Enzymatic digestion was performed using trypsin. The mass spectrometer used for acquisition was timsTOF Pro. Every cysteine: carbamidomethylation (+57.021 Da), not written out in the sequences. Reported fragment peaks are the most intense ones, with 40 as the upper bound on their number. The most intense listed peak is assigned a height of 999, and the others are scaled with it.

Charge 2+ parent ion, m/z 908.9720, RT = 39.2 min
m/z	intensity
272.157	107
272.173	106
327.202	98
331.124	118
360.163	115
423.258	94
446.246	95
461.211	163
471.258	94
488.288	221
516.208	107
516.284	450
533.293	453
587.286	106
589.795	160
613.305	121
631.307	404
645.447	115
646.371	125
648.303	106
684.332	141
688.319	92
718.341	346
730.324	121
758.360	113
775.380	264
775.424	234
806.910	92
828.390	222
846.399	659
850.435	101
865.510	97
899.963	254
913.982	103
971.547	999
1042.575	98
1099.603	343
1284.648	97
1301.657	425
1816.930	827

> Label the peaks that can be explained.
272.157 b3, 331.124 internal-DSGA, 488.288 a5, 516.284 b5, 533.293 y5, 613.305 b6-18, 631.307 b6, 646.371 y6, 718.341 b7, 775.380 b8, 775.424 y7, 828.390 b9-18, 846.399 b9, 850.435 y17-18^2, 899.963 parent-18^2, 971.547 y9, 1042.575 y10, 1099.603 y11, 1284.648 b13, 1301.657 y13, 1816.930 parent

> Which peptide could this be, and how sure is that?
VATMLDSGAPVEIGSIEK (high)

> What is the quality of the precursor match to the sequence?
Theoretical m/z = 908.9717, thus error = +0.3 ppm.

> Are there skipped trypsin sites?
It has none.

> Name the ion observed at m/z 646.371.
The signal at m/z 646.371 is annotated y6: the last 6 residues (IGSIEK), charge 1+.